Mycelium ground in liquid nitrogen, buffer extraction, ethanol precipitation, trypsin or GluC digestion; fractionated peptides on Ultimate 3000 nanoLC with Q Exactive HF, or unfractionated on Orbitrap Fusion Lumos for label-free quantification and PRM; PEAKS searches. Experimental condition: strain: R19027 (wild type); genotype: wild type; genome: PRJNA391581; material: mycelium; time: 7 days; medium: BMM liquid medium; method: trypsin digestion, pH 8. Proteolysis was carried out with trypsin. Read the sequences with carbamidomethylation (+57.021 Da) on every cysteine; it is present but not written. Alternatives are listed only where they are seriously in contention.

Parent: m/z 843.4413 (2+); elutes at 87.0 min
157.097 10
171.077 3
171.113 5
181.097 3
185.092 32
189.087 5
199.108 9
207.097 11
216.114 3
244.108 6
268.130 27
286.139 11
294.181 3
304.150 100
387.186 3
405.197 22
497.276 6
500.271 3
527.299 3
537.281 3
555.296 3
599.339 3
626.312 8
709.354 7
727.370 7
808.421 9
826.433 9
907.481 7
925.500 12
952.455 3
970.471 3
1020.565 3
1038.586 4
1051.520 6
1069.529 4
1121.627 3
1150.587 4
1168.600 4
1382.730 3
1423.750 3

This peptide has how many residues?
16 residues in total.

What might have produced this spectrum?
GWPTLGQETVVLTPST (prob. 0.99)

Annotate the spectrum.
157.097 int PS-28, 171.113 int LG, 181.097 int PT-18, 185.092 int PS, 189.087 y2-18, 199.108 int PT, 207.097 y2, 216.114 a2, 244.108 b2, 286.139 y3-18, 304.150 y3, 387.186 y4-18, 405.197 y4, 500.271 y5-18, 527.299 a5, 537.281 b5-18, 555.296 b5, 599.339 y6-18, 626.312 int PTLGQE, 952.455 b9-18, 1051.520 b10-18, 1069.529 b10, 1150.587 b11-18, 1168.600 b11, 1382.730 b13

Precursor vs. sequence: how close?
Against the calculated m/z of 843.4409, the error is +0.5 ppm.